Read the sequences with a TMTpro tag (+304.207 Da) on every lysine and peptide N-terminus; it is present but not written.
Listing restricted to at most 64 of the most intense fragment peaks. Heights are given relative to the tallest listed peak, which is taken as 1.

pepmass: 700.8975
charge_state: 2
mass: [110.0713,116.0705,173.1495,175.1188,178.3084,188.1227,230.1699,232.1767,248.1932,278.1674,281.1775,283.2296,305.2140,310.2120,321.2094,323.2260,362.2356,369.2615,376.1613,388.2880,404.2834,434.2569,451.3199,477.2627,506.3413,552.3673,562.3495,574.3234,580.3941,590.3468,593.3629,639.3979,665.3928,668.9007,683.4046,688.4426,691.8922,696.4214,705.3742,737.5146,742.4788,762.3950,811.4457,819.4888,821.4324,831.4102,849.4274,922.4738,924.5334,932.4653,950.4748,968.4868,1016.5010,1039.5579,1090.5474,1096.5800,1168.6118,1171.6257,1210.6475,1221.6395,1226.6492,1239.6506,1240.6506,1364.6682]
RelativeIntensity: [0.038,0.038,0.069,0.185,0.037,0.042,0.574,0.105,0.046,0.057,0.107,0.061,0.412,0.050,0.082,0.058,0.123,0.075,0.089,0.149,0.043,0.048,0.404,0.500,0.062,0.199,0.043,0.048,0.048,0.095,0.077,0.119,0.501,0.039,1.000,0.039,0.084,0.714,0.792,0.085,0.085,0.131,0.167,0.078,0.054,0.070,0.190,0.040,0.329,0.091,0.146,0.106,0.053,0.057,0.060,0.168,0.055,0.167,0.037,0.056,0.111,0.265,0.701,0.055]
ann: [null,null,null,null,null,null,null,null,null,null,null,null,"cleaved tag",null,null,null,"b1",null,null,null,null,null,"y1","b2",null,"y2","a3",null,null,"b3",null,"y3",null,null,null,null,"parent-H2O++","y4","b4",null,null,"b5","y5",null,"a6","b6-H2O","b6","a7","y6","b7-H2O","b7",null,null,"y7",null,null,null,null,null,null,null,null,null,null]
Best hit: GDLDGSTK
Posterior probability: 0.99
Mass error: +0.0 ppm; Explained intensity: 45%; Protein's organism: Mus musculus; Observed mass: 1399.780 Da; Residues whose order the peaks leave open: none

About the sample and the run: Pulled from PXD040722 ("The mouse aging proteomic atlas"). Species: Mus musculus. Sample details: strain: C57BL/6J; genotype: wild type; mixed in run: ages 6, 15, 24 and 30 months. The digesting enzyme was trypsin. Acquisition was done on Orbitrap Fusion Lumos.